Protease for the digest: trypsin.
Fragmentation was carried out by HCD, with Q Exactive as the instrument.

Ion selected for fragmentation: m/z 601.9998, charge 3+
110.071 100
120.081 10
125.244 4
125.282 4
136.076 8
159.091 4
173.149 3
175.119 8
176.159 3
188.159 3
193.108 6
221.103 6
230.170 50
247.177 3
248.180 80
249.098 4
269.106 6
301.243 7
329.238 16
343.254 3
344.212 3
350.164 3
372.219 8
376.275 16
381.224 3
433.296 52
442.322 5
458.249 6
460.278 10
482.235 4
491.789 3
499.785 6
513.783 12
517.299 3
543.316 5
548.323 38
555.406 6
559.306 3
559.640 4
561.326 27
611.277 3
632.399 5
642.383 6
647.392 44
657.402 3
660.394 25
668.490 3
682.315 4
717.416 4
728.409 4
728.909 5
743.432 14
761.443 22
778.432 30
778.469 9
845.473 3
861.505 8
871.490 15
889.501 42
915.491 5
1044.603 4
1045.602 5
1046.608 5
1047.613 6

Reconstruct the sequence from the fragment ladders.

Precursor (3+) at m/z 601.9998: neutral mass 1802.978 Da.

y series, reading in from the C-terminus, initial value water plus a proton (19.018):
y1 376.275: +357.257 = K(+229.16)
y2 433.296: +57.021 = G
y3 548.323: +115.027 = D
y4 647.392: +99.069 = V
y5 778.432: +131.040 = M
y6 915.491: +137.059 = H
Last y -> MH+ (whole peptide): 888.49 = a gap, left open

Take a proton (1.007) as the start and read the b series from the N-terminus:
b1 329.238: +328.231 = V with the terminal +229.16
b2 460.278: +131.040 = M
b3 561.326: +101.048 = T
b4 660.394: +99.068 = V
b5 761.443: +101.049 = T
b6 889.501: +128.058 = Q

The peptide in the match is [TMT6plex]-VMTVTQHMVDGK[TMT6plex], at 1802.979 Da by calculation.

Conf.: 99%
Fragment assignments:
110.071,imm(H)
230.170,intact tag
269.106,HM internal
301.243,a1
329.238,b1
376.275,y1
433.296,y2
458.249,y6 2+
460.278,b2
513.783,b7 2+
543.316,b3-H2O
548.323,y3
561.326,b3
632.399,a4
642.383,b4-H2O
647.392,y4
660.394,b4
743.432,b5-H2O
761.443,b5
778.432,y5
861.505,a6
871.490,b6-H2O
889.501,b6
915.491,y6